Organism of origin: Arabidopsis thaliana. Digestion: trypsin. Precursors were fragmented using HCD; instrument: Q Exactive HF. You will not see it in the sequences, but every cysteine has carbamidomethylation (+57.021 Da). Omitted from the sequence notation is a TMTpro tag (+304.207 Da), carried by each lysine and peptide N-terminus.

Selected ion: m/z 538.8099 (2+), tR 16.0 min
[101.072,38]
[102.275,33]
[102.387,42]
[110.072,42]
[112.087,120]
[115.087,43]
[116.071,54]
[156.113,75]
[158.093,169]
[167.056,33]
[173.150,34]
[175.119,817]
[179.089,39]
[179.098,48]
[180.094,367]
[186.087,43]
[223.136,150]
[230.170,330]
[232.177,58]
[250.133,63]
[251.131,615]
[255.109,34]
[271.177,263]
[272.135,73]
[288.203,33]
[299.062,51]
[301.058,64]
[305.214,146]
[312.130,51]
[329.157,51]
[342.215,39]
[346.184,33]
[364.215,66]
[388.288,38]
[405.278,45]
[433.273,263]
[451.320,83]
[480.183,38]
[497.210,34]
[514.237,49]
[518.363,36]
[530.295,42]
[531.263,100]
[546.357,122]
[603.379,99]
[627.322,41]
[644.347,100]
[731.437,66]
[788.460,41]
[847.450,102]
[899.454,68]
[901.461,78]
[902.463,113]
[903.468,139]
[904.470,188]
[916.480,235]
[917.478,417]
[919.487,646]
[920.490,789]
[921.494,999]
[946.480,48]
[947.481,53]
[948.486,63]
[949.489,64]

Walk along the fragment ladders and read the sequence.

The uncharged mass of the precursor at m/z 538.8099 (2+) is 1075.605 Da.

y ladder as read from the C-terminus, with water plus a proton (19.018) as the base:
y1 175.119: +156.101 = R
y3 346.184: +171.065 = possibly G + N
y5 531.263: +185.079 = possibly A + N, or G + Q
y6 644.347: +113.084 = L/I
End of the y ladder to MH+: 432.27 = Q with the terminal +304.21

b series (read from the N-terminus; start 1.007, a proton):
b1 433.273: +432.266 = Q with the terminal +304.21
b2 546.357: +113.084 = L/I
b3 603.379: +57.022 = G
b4 731.437: +128.058 = Q
b5 788.460: +57.023 = G
End of the b ladder to MH+ - H2O: 270.14 = possibly N + R

Between the cleavages of b 788.460 and y 175.119, by the precursor mass: 114.04 = N

Peptide match QIGQGNR; calc. mass 1075.606 Da. The steps do not tell L from I, so the letters chosen there are not shown by the ladders.

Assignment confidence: firm
Annotation:
175.119 → y1
346.184 → y3
531.263 → y5
644.347 → y6
433.273 → b1
546.357 → b2
603.379 → b3
731.437 → b4
788.460 → b5
158.093 → y1-NH3
272.135 → y2-NH3
329.157 → y3-NH3
514.237 → y5-NH3
627.322 → y6-NH3
405.278 → a1
518.363 → a2
530.295 → precursor-NH3^2
101.072 → Q immonium
112.087 → R-NH3 immonium
305.214 → intact tag